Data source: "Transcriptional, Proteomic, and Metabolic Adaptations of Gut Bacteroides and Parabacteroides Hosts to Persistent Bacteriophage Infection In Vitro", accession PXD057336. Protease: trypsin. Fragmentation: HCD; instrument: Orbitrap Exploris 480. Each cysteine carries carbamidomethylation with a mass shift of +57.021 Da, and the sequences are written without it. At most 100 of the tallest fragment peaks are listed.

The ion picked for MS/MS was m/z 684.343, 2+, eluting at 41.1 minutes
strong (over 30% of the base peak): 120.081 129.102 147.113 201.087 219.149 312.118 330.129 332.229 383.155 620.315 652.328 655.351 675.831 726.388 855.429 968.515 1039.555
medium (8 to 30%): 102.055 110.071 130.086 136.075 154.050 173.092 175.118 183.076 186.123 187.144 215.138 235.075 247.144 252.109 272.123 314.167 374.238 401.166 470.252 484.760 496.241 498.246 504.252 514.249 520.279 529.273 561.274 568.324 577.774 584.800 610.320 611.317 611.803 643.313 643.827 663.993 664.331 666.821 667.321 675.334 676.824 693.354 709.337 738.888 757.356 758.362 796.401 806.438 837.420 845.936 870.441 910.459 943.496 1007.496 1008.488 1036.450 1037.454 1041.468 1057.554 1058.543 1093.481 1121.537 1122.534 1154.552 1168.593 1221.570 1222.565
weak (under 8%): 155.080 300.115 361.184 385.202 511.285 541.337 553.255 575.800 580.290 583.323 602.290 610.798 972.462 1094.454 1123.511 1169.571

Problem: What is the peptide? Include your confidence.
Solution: FVNHLM[Oxidation]YDGKK
Chance of being right: 99%

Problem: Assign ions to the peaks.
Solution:
- Imm-H, 110.071
- Imm-F, 120.081
- y1-H2O, 129.102
- y1-NH3, 130.086
- Imm-Y, 136.075
- y1, 147.113
- a2, 219.149
- b2, 247.144
- y3, 332.229
- b3, 361.184
- a4, 470.252
- b4, 498.246
- y8++, 504.252
- y9-CH4SO++, 529.273
- y9++, 561.274
- b10-H2O++, 602.290
- y5, 610.320
- parent-H2O++, 675.334
- parent-NH3++, 675.831
- y6-CH4SO, 693.354
- y6, 757.356
- b6, 758.362
- y7-CH4SO, 806.438
- y7, 870.441
- y8-CH4SO, 943.496
- b8-CH4SO, 972.462
- y8, 1007.496
- b8, 1036.450
- b8 13C, 1037.454
- b9, 1093.481
- y9, 1121.537
- b10, 1221.570
- b10 13C, 1222.565

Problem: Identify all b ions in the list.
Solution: b2, b3, b4, b6, b8, b9 and b10.

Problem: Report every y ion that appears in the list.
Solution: y1, y3, y5, y6, y7, y8 and y9.

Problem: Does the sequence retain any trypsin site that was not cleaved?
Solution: 1; cleavage was missed after K10.

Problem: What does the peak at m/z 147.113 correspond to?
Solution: m/z 147.113 = y1; the last residue (K), charge 1+.